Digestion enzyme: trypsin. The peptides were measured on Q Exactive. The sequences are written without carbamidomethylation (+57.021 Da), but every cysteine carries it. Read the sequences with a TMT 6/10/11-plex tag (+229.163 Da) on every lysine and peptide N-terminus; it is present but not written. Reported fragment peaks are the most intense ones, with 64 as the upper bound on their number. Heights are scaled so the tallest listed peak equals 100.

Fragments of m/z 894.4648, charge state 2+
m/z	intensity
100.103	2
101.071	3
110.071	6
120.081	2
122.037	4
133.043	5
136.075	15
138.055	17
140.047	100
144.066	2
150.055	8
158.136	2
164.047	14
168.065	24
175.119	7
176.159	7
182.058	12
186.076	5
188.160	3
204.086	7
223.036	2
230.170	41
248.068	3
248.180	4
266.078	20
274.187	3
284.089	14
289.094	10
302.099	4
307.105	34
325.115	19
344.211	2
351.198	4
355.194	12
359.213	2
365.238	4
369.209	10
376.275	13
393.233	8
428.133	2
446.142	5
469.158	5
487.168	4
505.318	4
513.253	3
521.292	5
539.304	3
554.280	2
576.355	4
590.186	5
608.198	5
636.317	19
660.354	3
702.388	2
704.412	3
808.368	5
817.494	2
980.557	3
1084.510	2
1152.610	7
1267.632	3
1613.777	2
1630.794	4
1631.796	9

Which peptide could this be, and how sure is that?
YQN[Deamidated]GDYLQAEK, 99%

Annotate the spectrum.
y1	376.275
y2	505.318
y3	576.355
y4	704.412
y5	817.494
y6	980.557
y8	1152.610
y9	1267.632
b1	393.233
b2	521.292
b3	636.317
b5	808.368
b7	1084.510
a1	365.238
imm. Q	101.071
imm. Y	136.075
whole tag	230.170

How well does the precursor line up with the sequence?
Computed m/z 894.4644, giving +0.4 ppm error.